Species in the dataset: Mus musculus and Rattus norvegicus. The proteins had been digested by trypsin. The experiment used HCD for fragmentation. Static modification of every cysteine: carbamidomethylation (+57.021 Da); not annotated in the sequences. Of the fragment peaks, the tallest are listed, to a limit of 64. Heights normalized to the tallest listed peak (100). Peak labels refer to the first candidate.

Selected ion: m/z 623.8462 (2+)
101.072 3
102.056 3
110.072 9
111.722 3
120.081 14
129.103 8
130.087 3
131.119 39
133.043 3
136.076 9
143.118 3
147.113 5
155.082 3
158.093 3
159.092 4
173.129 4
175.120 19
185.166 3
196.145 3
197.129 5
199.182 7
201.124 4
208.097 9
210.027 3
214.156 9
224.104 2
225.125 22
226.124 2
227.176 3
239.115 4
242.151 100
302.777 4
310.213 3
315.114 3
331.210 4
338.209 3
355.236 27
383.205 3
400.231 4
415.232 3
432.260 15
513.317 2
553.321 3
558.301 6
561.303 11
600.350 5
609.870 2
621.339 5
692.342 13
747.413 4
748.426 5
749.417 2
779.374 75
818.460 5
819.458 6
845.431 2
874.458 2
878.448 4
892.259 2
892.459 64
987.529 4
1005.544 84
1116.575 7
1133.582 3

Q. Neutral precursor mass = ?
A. Take the m/z, subtract 1.00728, multiply what remains by 2, and you get 1245.678 Da.

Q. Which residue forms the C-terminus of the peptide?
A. The residue is arginine (R).

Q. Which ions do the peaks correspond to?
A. 175.120 [y1]; 331.210 [y3]; 432.260 [y4]; 561.303 [y5]; 692.342 [y6]; 779.374 [y7]; 892.459 [y8]; 1005.544 [y9]; 242.151 [b2]; 355.236 [b3]; 158.093 [y1-NH3]; 415.232 [y4-NH3]; 987.529 [y9-H2O]; 1116.575 [y10-NH3]; 558.301 [y10-H2O²⁺]; 225.125 [b2-NH3]; 338.209 [b3-NH3]; 214.156 [a2]; 173.129 [int(LS-CO)]; 199.182 [int(LL-CO)]; 201.124 [int(LS)]; 227.176 [int(LL)]; 101.072 [Imm-Q]; 102.056 [Imm-E]

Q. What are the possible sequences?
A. LQLLSMETGVR - near certain
Likely also present: THPSVVPGCIAFSLPQR, charge 3, m/z 622.66; its peaks: 239.115 [b2]; 400.231 [y3]; 513.317 [y4]; 600.350 [y5]; 621.339 [b6]; 747.413 [y6]; 818.460 [y7]